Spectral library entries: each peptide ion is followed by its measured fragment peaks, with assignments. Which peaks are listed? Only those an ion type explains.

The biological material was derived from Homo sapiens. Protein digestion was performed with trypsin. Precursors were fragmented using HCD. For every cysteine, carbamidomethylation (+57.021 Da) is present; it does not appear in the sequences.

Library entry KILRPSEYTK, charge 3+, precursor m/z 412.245
1. {129.103, 66} [y1-H2O]
2. {130.087, 28} [y1-NH3]
3. {136.077, 22} [immonium Y]
4. {147.114, 33} [y1]
5. {225.160, 4} [b2-NH3]
6. {248.162, 9} [y2]
7. {383.280, 6} [int(ILR)]
8. {404.239, 7} [b7-NH3++]
9. {406.569, 75} [p-NH3+++]
10. {497.274, 77} [y8++]
11. {544.814, 7} [b9++]
12. {545.303, 13} [y9-NH3++]
13. {553.815, 100} [y9++]
14. {724.361, 15} [y6]
15. {970.543, 6} [b8-NH3]
Conf.: high

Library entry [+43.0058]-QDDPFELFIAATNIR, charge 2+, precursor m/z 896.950
1. {120.081, 48} [immonium F]
2. {172.071, 35} [b1]
3. {175.119, 28} [y1]
4. {288.200, 7} [y2]
5. {374.171, 78} [int(PFE)]
6. {385.097, 7} [b3-NH3]
7. {402.126, 11} [b3]
8. {482.151, 8} [b4-NH3]
9. {499.175, 11} [b4]
10. {503.295, 30} [y4]
11. {574.327, 58} [y5]
12. {634.326, 11} [int(PFELF)]
13. {645.370, 90} [y6]
14. {646.256, 9} [b5]
15. {758.450, 56} [y7]
16. {775.283, 23} [b6]
17. {905.521, 100} [y8]
18. {1018.608, 42} [y9]
19. {1147.639, 35} [y10]
20. {1391.764, 60} [y12]
21. {1621.812, 15} [y14]
Conf.: high

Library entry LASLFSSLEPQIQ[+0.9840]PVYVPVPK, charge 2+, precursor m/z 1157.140
1. {120.081, 22} [immonium F]
2. {129.103, 18} [y1-H2O]
3. {130.087, 4} [y1-NH3]
4. {136.076, 18} [immonium Y]
5. {147.113, 11} [y1]
6. {169.134, 4} [int(PV-CO)]
7. {173.129, 5} [int(SL-CO)]
8. {183.113, 4} [int(SL-H2O)]
9. {185.129, 6} [b2]
10. {197.129, 10} [int(PV)]
11. {201.123, 5} [int(SL)]
12. {226.120, 12} [int(PQ)]
13. {226.155, 4} [y2-H2O]
14. {243.134, 4} [int(LE)]
15. {244.166, 49} [y2]
16. {254.151, 16} [b3-H2O]
17. {261.159, 9} [int(LF)]
18. {272.161, 10} [b3]
19. {296.197, 4} [int(VPV)]
20. {339.202, 5} [int(PQI)]
21. {348.193, 4} [int(SLF)]
22. {360.192, 4} [int(PVY)]
23. {367.235, 10} [b4-H2O]
24. {419.231, 5} [int(ASLF)]
25. {440.290, 40} [y4]
26. {459.260, 4} [int(PVYV)]
27. {468.248, 22} [int(LEPQ)]
28. {532.316, 4} [b5]
29. {539.356, 13} [y5]
30. {655.384, 4} [int(PVYVPV)]
31. {664.367, 4} [int(PQIQ[+0.9840]PV)]
32. {688.362, 4} [b7-H2O]
33. {702.415, 11} [y6]
34. {706.370, 4} [b7]
35. {801.455, 5} [b8-H2O]
36. {898.544, 35} [y8]
37. {930.495, 5} [b9-H2O]
38. {948.512, 10} [b9]
39. {1027.581, 9} [y9]
40. {1365.786, 100} [y12]
41. {1494.840, 17} [y13]
Conf.: high